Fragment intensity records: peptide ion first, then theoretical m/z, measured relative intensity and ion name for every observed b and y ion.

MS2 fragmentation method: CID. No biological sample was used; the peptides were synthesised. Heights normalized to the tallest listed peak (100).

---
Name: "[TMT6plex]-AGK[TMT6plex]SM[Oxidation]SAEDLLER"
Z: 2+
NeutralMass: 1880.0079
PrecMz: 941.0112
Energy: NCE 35
ms2:
  - mass_to_charge: 301.207
    ab: 3
    ion: "b1"
  - mass_to_charge: 417.246
    ab: 4
    ion: "y3"
  - mass_to_charge: 530.330
    ab: 100
    ion: "y4"
  - mass_to_charge: 540.255
    ab: 2
    ion: "y9++"
  - mass_to_charge: 618.837
    ab: 1
    ion: "b8++"
  - mass_to_charge: 645.357
    ab: 28
    ion: "y5"
  - mass_to_charge: 676.350
    ab: 5
    ion: "b9++"
  - mass_to_charge: 715.487
    ab: 11
    ion: "b3"
  - mass_to_charge: 732.892
    ab: 8
    ion: "b10++"
  - mass_to_charge: 762.400
    ab: 9
    ion: "y11++"
  - mass_to_charge: 774.399
    ab: 10
    ion: "y6"
  - mass_to_charge: 789.434
    ab: 6
    ion: "b11++"
  - mass_to_charge: 790.911
    ab: 12
    ion: "y12++"
  - mass_to_charge: 802.519
    ab: 8
    ion: "b4"
  - mass_to_charge: 845.436
    ab: 9
    ion: "y7"
  - mass_to_charge: 853.955
    ab: 13
    ion: "b12++"
  - mass_to_charge: 932.468
    ab: 36
    ion: "y8"
  - mass_to_charge: 949.554
    ab: 3
    ion: "b5"
  - mass_to_charge: 1036.586
    ab: 1
    ion: "b6"
  - mass_to_charge: 1079.504
    ab: 5
    ion: "y9"
  - mass_to_charge: 1107.623
    ab: 2
    ion: "b7"
  - mass_to_charge: 1166.536
    ab: 6
    ion: "y10"
  - mass_to_charge: 1236.666
    ab: 13
    ion: "b8"
  - mass_to_charge: 1351.693
    ab: 60
    ion: "b9"
  - mass_to_charge: 1464.777
    ab: 4
    ion: "b10"
  - mass_to_charge: 1523.794
    ab: 4
    ion: "y11"
  - mass_to_charge: 1577.861
    ab: 2
    ion: "b11"
  - mass_to_charge: 1580.815
    ab: 5
    ion: "y12"
  - mass_to_charge: 1706.904
    ab: 17
    ion: "b12"

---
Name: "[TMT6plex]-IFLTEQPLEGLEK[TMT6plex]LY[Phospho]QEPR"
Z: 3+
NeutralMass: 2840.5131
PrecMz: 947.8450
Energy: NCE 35
ms2:
  - mass_to_charge: 272.172
    ab: 9
    ion: "y2"
  - mass_to_charge: 343.254
    ab: 16
    ion: "b1"
  - mass_to_charge: 401.214
    ab: 4
    ion: "y3"
  - mass_to_charge: 443.197
    ab: 3
    ion: "y6++"
  - mass_to_charge: 490.323
    ab: 25
    ion: "b2"
  - mass_to_charge: 529.273
    ab: 7
    ion: "y4"
  - mass_to_charge: 603.407
    ab: 21
    ion: "b3"
  - mass_to_charge: 621.826
    ab: 26
    ion: "y7++"
  - mass_to_charge: 686.347
    ab: 12
    ion: "y8++"
  - mass_to_charge: 704.454
    ab: 18
    ion: "b4"
  - mass_to_charge: 742.889
    ab: 19
    ion: "y9++"
  - mass_to_charge: 771.400
    ab: 57
    ion: "y10++"
  - mass_to_charge: 772.303
    ab: 23
    ion: "y5"
  - mass_to_charge: 833.497
    ab: 38
    ion: "b5"
  - mass_to_charge: 835.921
    ab: 18
    ion: "y11++"
  - mass_to_charge: 885.387
    ab: 32
    ion: "y6"
  - mass_to_charge: 892.463
    ab: 41
    ion: "y12++"
  - mass_to_charge: 961.556
    ab: 54
    ion: "b6"
  - mass_to_charge: 979.074
    ab: 24
    ion: "b13++"
  - mass_to_charge: 1005.019
    ab: 5
    ion: "y14++"
  - mass_to_charge: 1035.616
    ab: 36
    ion: "b14++"
  - mass_to_charge: 1058.608
    ab: 6
    ion: "b7"
  - mass_to_charge: 1069.540
    ab: 7
    ion: "y15++"
  - mass_to_charge: 1120.064
    ab: 15
    ion: "y16++"
  - mass_to_charge: 1157.131
    ab: 15
    ion: "b15++"
  - mass_to_charge: 1171.692
    ab: 11
    ion: "b8"
  - mass_to_charge: 1176.606
    ab: 16
    ion: "y17++"
  - mass_to_charge: 1221.160
    ab: 17
    ion: "b16++"
  - mass_to_charge: 1242.645
    ab: 10
    ion: "y7"
  - mass_to_charge: 1250.140
    ab: 47
    ion: "y18++"
  - mass_to_charge: 1285.682
    ab: 100
    ion: "b17++"
  - mass_to_charge: 1300.735
    ab: 23
    ion: "b9"
  - mass_to_charge: 1334.208
    ab: 15
    ion: "b18++"
  - mass_to_charge: 1357.756
    ab: 9
    ion: "b10"
  - mass_to_charge: 1371.687
    ab: 4
    ion: "y8"
  - mass_to_charge: 1470.841
    ab: 5
    ion: "b11"
  - mass_to_charge: 1484.771
    ab: 2
    ion: "y9"
  - mass_to_charge: 1541.793
    ab: 7
    ion: "y10"
  - mass_to_charge: 1599.883
    ab: 8
    ion: "b12"
  - mass_to_charge: 1783.919
    ab: 2
    ion: "y12"
  - mass_to_charge: 1880.972
    ab: 1
    ion: "y13"

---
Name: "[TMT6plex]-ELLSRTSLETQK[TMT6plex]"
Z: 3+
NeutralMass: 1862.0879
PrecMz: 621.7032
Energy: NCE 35
ms2:
  - mass_to_charge: 359.213
    ab: 26
    ion: "b1"
  - mass_to_charge: 376.276
    ab: 46
    ion: "y1"
  - mass_to_charge: 414.761
    ab: 17
    ion: "b5++"
  - mass_to_charge: 424.258
    ab: 9
    ion: "y5++"
  - mass_to_charge: 465.285
    ab: 7
    ion: "b6++"
  - mass_to_charge: 472.297
    ab: 22
    ion: "b2"
  - mass_to_charge: 504.334
    ab: 28
    ion: "y2"
  - mass_to_charge: 508.801
    ab: 13
    ion: "b7++"
  - mass_to_charge: 565.343
    ab: 20
    ion: "b8++"
  - mass_to_charge: 585.381
    ab: 26
    ion: "b3"
  - mass_to_charge: 596.348
    ab: 4
    ion: "y8++"
  - mass_to_charge: 605.382
    ab: 91
    ion: "y3"
  - mass_to_charge: 629.864
    ab: 52
    ion: "b9++"
  - mass_to_charge: 639.864
    ab: 13
    ion: "y9++"
  - mass_to_charge: 672.413
    ab: 13
    ion: "b4"
  - mass_to_charge: 680.388
    ab: 11
    ion: "b10++"
  - mass_to_charge: 696.406
    ab: 28
    ion: "y10++"
  - mass_to_charge: 734.425
    ab: 37
    ion: "y4"
  - mass_to_charge: 744.417
    ab: 28
    ion: "b11++"
  - mass_to_charge: 752.948
    ab: 100
    ion: "y11++"
  - mass_to_charge: 847.509
    ab: 13
    ion: "y5"
  - mass_to_charge: 934.541
    ab: 11
    ion: "y6"
  - mass_to_charge: 1035.588
    ab: 11
    ion: "y7"
  - mass_to_charge: 1258.720
    ab: 4
    ion: "b9"
  - mass_to_charge: 1359.768
    ab: 2
    ion: "b10"

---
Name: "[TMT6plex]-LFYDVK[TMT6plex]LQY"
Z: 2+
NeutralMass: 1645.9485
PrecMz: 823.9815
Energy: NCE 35
ms2:
  - mass_to_charge: 343.254
    ab: 17
    ion: "b1"
  - mass_to_charge: 490.323
    ab: 14
    ion: "b2"
  - mass_to_charge: 612.873
    ab: 32
    ion: "b6++"
  - mass_to_charge: 653.386
    ab: 8
    ion: "b3"
  - mass_to_charge: 669.415
    ab: 29
    ion: "b7++"
  - mass_to_charge: 733.445
    ab: 100
    ion: "b8++"
  - mass_to_charge: 768.413
    ab: 74
    ion: "b4"
  - mass_to_charge: 780.482
    ab: 14
    ion: "y4"
  - mass_to_charge: 867.481
    ab: 9
    ion: "b5"
  - mass_to_charge: 879.550
    ab: 63
    ion: "y5"
  - mass_to_charge: 994.577
    ab: 15
    ion: "y6"
  - mass_to_charge: 1157.640
    ab: 20
    ion: "y7"
  - mass_to_charge: 1224.739
    ab: 3
    ion: "b6"
  - mass_to_charge: 1304.709
    ab: 30
    ion: "y8"
  - mass_to_charge: 1337.823
    ab: 2
    ion: "b7"

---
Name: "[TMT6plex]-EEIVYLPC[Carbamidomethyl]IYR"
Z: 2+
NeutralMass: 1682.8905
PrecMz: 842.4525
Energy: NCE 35
ms2:
  - mass_to_charge: 338.182
    ab: 2
    ion: "y2"
  - mass_to_charge: 359.213
    ab: 31
    ion: "b1"
  - mass_to_charge: 451.266
    ab: 3
    ion: "y3"
  - mass_to_charge: 488.255
    ab: 91
    ion: "b2"
  - mass_to_charge: 601.339
    ab: 69
    ion: "b3"
  - mass_to_charge: 611.297
    ab: 3
    ion: "y4"
  - mass_to_charge: 700.408
    ab: 84
    ion: "b4"
  - mass_to_charge: 708.350
    ab: 74
    ion: "y5"
  - mass_to_charge: 821.434
    ab: 45
    ion: "y6"
  - mass_to_charge: 863.471
    ab: 83
    ion: "b5"
  - mass_to_charge: 976.555
    ab: 100
    ion: "b6"
  - mass_to_charge: 984.497
    ab: 79
    ion: "y7"
  - mass_to_charge: 1073.608
    ab: 1
    ion: "b7"
  - mass_to_charge: 1083.566
    ab: 77
    ion: "y8"
  - mass_to_charge: 1196.650
    ab: 57
    ion: "y9"
  - mass_to_charge: 1233.639
    ab: 8
    ion: "b8"
  - mass_to_charge: 1325.692
    ab: 35
    ion: "y10"
  - mass_to_charge: 1346.723
    ab: 7
    ion: "b9"
  - mass_to_charge: 1509.786
    ab: 9
    ion: "b10"

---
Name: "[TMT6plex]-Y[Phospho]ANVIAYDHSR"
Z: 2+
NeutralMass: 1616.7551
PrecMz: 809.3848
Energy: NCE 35
ms2:
  - mass_to_charge: 262.151
    ab: 2
    ion: "y2"
  - mass_to_charge: 339.154
    ab: 1
    ion: "y5++"
  - mass_to_charge: 399.210
    ab: 82
    ion: "y3"
  - mass_to_charge: 473.200
    ab: 11
    ion: "b1"
  - mass_to_charge: 514.237
    ab: 12
    ion: "y4"
  - mass_to_charge: 537.770
    ab: 1
    ion: "y9++"
  - mass_to_charge: 544.237
    ab: 7
    ion: "b2"
  - mass_to_charge: 658.280
    ab: 14
    ion: "b3"
  - mass_to_charge: 677.300
    ab: 24
    ion: "y5"
  - mass_to_charge: 722.329
    ab: 5
    ion: "b10++"
  - mass_to_charge: 748.337
    ab: 35
    ion: "y6"
  - mass_to_charge: 757.348
    ab: 33
    ion: "b4"
  - mass_to_charge: 861.421
    ab: 25
    ion: "y7"
  - mass_to_charge: 870.432
    ab: 42
    ion: "b5"
  - mass_to_charge: 941.469
    ab: 19
    ion: "b6"
  - mass_to_charge: 960.490
    ab: 6
    ion: "y8"
  - mass_to_charge: 1074.533
    ab: 9
    ion: "y9"
  - mass_to_charge: 1104.533
    ab: 15
    ion: "b7"
  - mass_to_charge: 1145.570
    ab: 11
    ion: "y10"
  - mass_to_charge: 1219.560
    ab: 100
    ion: "b8"
  - mass_to_charge: 1356.619
    ab: 3
    ion: "b9"
  - mass_to_charge: 1443.651
    ab: 5
    ion: "b10"

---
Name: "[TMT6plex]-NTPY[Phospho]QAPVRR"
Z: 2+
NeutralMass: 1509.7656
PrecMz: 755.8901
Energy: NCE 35
ms2:
  - mass_to_charge: 299.693
    ab: 3
    ion: "y5++"
  - mass_to_charge: 331.220
    ab: 2
    ion: "y2"
  - mass_to_charge: 344.213
    ab: 40
    ion: "b1"
  - mass_to_charge: 363.722
    ab: 2
    ion: "y6++"
  - mass_to_charge: 430.288
    ab: 2
    ion: "y3"
  - mass_to_charge: 445.261
    ab: 69
    ion: "b2"
  - mass_to_charge: 485.237
    ab: 3
    ion: "y7++"
  - mass_to_charge: 527.341
    ab: 26
    ion: "y4"
  - mass_to_charge: 542.314
    ab: 6
    ion: "b3"
  - mass_to_charge: 584.287
    ab: 7
    ion: "y9++"
  - mass_to_charge: 598.378
    ab: 20
    ion: "y5"
  - mass_to_charge: 668.834
    ab: 93
    ion: "b9++"
  - mass_to_charge: 726.437
    ab: 74
    ion: "y6"
  - mass_to_charge: 785.343
    ab: 4
    ion: "b4"
  - mass_to_charge: 913.402
    ab: 14
    ion: "b5"
  - mass_to_charge: 969.467
    ab: 19
    ion: "y7"
  - mass_to_charge: 984.439
    ab: 36
    ion: "b6"
  - mass_to_charge: 1066.519
    ab: 100
    ion: "y8"
  - mass_to_charge: 1167.567
    ab: 32
    ion: "y9"
  - mass_to_charge: 1180.560
    ab: 9
    ion: "b8"
  - mass_to_charge: 1336.661
    ab: 59
    ion: "b9"

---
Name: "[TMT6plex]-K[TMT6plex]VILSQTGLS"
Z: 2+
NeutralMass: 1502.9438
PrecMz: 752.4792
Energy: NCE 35
ms2:
  - mass_to_charge: 377.203
    ab: 1
    ion: "y4"
  - mass_to_charge: 500.352
    ab: 5
    ion: "b5++"
  - mass_to_charge: 564.381
    ab: 19
    ion: "b6++"
  - mass_to_charge: 587.428
    ab: 4
    ion: "b1"
  - mass_to_charge: 592.294
    ab: 2
    ion: "y6"
  - mass_to_charge: 614.905
    ab: 32
    ion: "b7++"
  - mass_to_charge: 643.416
    ab: 100
    ion: "b8++"
  - mass_to_charge: 686.497
    ab: 14
    ion: "b2"
  - mass_to_charge: 699.958
    ab: 90
    ion: "b9++"
  - mass_to_charge: 799.581
    ab: 7
    ion: "b3"
  - mass_to_charge: 912.665
    ab: 11
    ion: "b4"
  - mass_to_charge: 999.697
    ab: 4
    ion: "b5"
  - mass_to_charge: 1127.755
    ab: 6
    ion: "b6"
  - mass_to_charge: 1285.824
    ab: 1
    ion: "b8"

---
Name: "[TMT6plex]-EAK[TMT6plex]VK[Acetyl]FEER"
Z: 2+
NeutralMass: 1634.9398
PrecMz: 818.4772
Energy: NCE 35
ms2:
  - mass_to_charge: 304.162
    ab: 33
    ion: "y2"
  - mass_to_charge: 359.213
    ab: 14
    ion: "b1"
  - mass_to_charge: 430.250
    ab: 7
    ion: "b2"
  - mass_to_charge: 433.204
    ab: 7
    ion: "y3"
  - mass_to_charge: 443.792
    ab: 5
    ion: "b4++"
  - mass_to_charge: 528.845
    ab: 25
    ion: "b5++"
  - mass_to_charge: 580.273
    ab: 14
    ion: "y4"
  - mass_to_charge: 602.379
    ab: 22
    ion: "b6++"
  - mass_to_charge: 603.856
    ab: 8
    ion: "y7++"
  - mass_to_charge: 639.374
    ab: 100
    ion: "y8++"
  - mass_to_charge: 666.900
    ab: 45
    ion: "b7++"
  - mass_to_charge: 731.421
    ab: 66
    ion: "b8++"
  - mass_to_charge: 750.378
    ab: 20
    ion: "y5"
  - mass_to_charge: 787.508
    ab: 39
    ion: "b3"
  - mass_to_charge: 849.446
    ab: 21
    ion: "y6"
  - mass_to_charge: 886.576
    ab: 20
    ion: "b4"
  - mass_to_charge: 1056.682
    ab: 22
    ion: "b5"
  - mass_to_charge: 1203.750
    ab: 15
    ion: "b6"
  - mass_to_charge: 1206.704
    ab: 9
    ion: "y7"
  - mass_to_charge: 1277.741
    ab: 23
    ion: "y8"
  - mass_to_charge: 1332.793
    ab: 60
    ion: "b7"
  - mass_to_charge: 1461.835
    ab: 43
    ion: "b8"

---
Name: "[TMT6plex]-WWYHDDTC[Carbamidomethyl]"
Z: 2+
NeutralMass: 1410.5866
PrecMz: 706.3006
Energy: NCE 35
ms2:
  - mass_to_charge: 280.096
    ab: 8
    ion: "y2"
  - mass_to_charge: 395.123
    ab: 3
    ion: "y3"
  - mass_to_charge: 416.250
    ab: 7
    ion: "b1"
  - mass_to_charge: 451.729
    ab: 12
    ion: "b4++"
  - mass_to_charge: 509.243
    ab: 21
    ion: "b5++"
  - mass_to_charge: 510.150
    ab: 13
    ion: "y4"
  - mass_to_charge: 566.756
    ab: 100
    ion: "b6++"
  - mass_to_charge: 602.329
    ab: 13
    ion: "b2"
  - mass_to_charge: 617.280
    ab: 83
    ion: "b7++"
  - mass_to_charge: 647.209
    ab: 21
    ion: "y5"
  - mass_to_charge: 765.392
    ab: 32
    ion: "b3"
  - mass_to_charge: 810.272
    ab: 7
    ion: "y6"
  - mass_to_charge: 902.451
    ab: 27
    ion: "b4"
  - mass_to_charge: 996.352
    ab: 4
    ion: "y7"
  - mass_to_charge: 1017.478
    ab: 13
    ion: "b5"
  - mass_to_charge: 1132.505
    ab: 13
    ion: "b6"
  - mass_to_charge: 1233.553
    ab: 4
    ion: "b7"

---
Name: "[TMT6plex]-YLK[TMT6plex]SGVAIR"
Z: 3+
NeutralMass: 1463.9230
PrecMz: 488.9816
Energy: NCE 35
ms2:
  - mass_to_charge: 175.119
    ab: 11
    ion: "y1"
  - mass_to_charge: 288.203
    ab: 1
    ion: "y2"
  - mass_to_charge: 359.240
    ab: 1
    ion: "y3"
  - mass_to_charge: 393.234
    ab: 4
    ion: "b1"
  - mass_to_charge: 432.291
    ab: 6
    ion: "b3++"
  - mass_to_charge: 458.309
    ab: 2
    ion: "y4"
  - mass_to_charge: 475.807
    ab: 4
    ion: "b4++"
  - mass_to_charge: 480.314
    ab: 3
    ion: "y7++"
  - mass_to_charge: 504.318
    ab: 12
    ion: "b5++"
  - mass_to_charge: 506.318
    ab: 1
    ion: "b2"
  - mass_to_charge: 515.330
    ab: 1
    ion: "y5"
  - mass_to_charge: 536.856
    ab: 16
    ion: "y8++"
  - mass_to_charge: 553.852
    ab: 29
    ion: "b6++"
  - mass_to_charge: 589.371
    ab: 100
    ion: "b7++"
  - mass_to_charge: 602.362
    ab: 3
    ion: "y6"
  - mass_to_charge: 645.913
    ab: 32
    ion: "b8++"

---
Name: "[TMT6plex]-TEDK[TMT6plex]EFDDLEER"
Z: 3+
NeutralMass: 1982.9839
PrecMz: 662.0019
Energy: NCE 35
ms2:
  - mass_to_charge: 304.162
    ab: 27
    ion: "y2"
  - mass_to_charge: 331.218
    ab: 1
    ion: "b1"
  - mass_to_charge: 433.204
    ab: 1
    ion: "y3"
  - mass_to_charge: 460.260
    ab: 4
    ion: "b2"
  - mass_to_charge: 466.776
    ab: 4
    ion: "b4++"
  - mass_to_charge: 531.298
    ab: 15
    ion: "b5++"
  - mass_to_charge: 546.288
    ab: 44
    ion: "y4"
  - mass_to_charge: 575.287
    ab: 34
    ion: "b3"
  - mass_to_charge: 604.832
    ab: 6
    ion: "b6++"
  - mass_to_charge: 705.359
    ab: 30
    ion: "y9++"
  - mass_to_charge: 719.859
    ab: 94
    ion: "b8++"
  - mass_to_charge: 762.873
    ab: 8
    ion: "y10++"
  - mass_to_charge: 776.342
    ab: 14
    ion: "y6"
  - mass_to_charge: 827.394
    ab: 11
    ion: "y11++"
  - mass_to_charge: 840.922
    ab: 100
    ion: "b10++"
  - mass_to_charge: 905.443
    ab: 37
    ion: "b11++"
  - mass_to_charge: 923.411
    ab: 5
    ion: "y7"